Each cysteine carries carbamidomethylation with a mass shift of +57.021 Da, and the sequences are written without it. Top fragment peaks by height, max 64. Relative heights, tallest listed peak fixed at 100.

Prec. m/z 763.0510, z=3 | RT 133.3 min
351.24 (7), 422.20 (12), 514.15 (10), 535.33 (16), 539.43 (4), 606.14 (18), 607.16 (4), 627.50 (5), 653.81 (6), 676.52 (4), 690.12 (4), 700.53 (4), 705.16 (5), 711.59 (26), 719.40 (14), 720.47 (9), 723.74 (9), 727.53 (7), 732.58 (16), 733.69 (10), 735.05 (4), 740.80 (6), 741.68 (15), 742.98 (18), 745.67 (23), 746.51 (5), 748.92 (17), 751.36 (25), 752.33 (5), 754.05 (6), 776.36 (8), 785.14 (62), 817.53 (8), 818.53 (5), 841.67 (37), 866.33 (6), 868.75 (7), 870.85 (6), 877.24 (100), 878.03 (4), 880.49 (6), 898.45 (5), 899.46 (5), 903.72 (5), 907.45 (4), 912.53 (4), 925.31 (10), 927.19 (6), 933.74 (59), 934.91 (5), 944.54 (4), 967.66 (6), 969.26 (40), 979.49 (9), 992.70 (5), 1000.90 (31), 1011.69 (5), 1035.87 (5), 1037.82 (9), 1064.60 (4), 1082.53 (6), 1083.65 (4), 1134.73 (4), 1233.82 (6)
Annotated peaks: 711.59: y12²⁺ | 785.14: y13²⁺ | 841.67: y14²⁺ | 877.24: y15²⁺ | 933.74: y16²⁺ | 969.26: y17²⁺ | 351.24: b3 | 422.20: b4 | 535.33: b5 | 719.40: b7 | 866.33: b8 | 740.80: b13²⁺ | 912.53: b16²⁺ | 606.14: b11²⁺ or b6 | 776.36: y13-NH3²⁺ or y13-H2O²⁺
Suggested sequence: [Carbamyl]-GSYAIALFDNDNRETIFVAK (0.85)
Modifications: carbamylation on the N-terminus
Formula: C102H155N27O33
Precursor mass error: +1.4 ppm
Matched intensity: 51%
Bonds covered: 8 of 19
Protein's organism: Bacillus subtilis
Precursor neutral mass: 2286.131 Da
Stretches of unproven order: G1-Y3, D9-R13, E14-I16, F17-K20

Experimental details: The biological source of the sample is Bacillus subtilis subsp. subtilis str. 168. Experimental condition: strain: 168 trp+; material: cells; extract: Lys-C digest; method: LTQ Orbitrap Elite, CID. Note that fragmentation was by CID. Low-resolution MS/MS; allow 0.5 m/z on fragment masses.